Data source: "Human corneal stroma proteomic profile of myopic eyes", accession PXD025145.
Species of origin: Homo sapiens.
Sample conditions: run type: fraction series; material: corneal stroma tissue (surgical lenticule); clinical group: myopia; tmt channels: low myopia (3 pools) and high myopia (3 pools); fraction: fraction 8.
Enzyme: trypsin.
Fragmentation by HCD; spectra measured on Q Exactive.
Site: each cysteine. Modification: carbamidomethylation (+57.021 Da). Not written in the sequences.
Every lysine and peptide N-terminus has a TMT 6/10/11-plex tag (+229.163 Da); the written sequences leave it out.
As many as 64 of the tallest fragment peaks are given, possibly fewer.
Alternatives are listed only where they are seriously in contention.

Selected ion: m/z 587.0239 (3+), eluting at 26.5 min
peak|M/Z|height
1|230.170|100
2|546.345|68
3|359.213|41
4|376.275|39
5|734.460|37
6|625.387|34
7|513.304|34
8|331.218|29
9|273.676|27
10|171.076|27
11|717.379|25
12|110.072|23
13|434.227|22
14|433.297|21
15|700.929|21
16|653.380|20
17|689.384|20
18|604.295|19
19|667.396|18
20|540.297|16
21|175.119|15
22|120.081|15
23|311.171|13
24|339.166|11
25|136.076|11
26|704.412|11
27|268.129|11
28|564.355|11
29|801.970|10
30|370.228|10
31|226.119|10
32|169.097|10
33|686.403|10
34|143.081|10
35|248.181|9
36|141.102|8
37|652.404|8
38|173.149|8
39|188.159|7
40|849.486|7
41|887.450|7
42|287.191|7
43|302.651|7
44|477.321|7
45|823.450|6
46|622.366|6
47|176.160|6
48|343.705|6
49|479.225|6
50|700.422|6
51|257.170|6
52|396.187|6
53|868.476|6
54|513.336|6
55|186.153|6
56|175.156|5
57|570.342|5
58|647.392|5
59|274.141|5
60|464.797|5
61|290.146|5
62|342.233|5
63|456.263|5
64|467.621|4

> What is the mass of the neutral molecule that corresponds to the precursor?
1758.050 Da = 3 × (m/z − 1.00728).

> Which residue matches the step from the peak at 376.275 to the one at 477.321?
It works out to 101.046, which fits threonine (T) (residue mass 101.048).

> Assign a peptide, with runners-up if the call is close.
EPPKN[+0.9840]GISTK
Posterior probability: 99%

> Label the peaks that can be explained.
230.170 [whole tag] | 273.676 [y3-H2O++] | 331.218 [a1] | 359.213 [b1] | 376.275 [y1] | 456.263 [b2] | 467.621 [y9+++] | 477.321 [y2] | 513.304 [b5++] | 546.345 [y3-H2O] | 564.355 [y3] | 570.342 [PKN[+0.9840] internal] | 652.404 [y8++] | 667.396 [PPKN[+0.9840] internal] | 700.929 [y9++] | 734.460 [y5] | 849.486 [y6]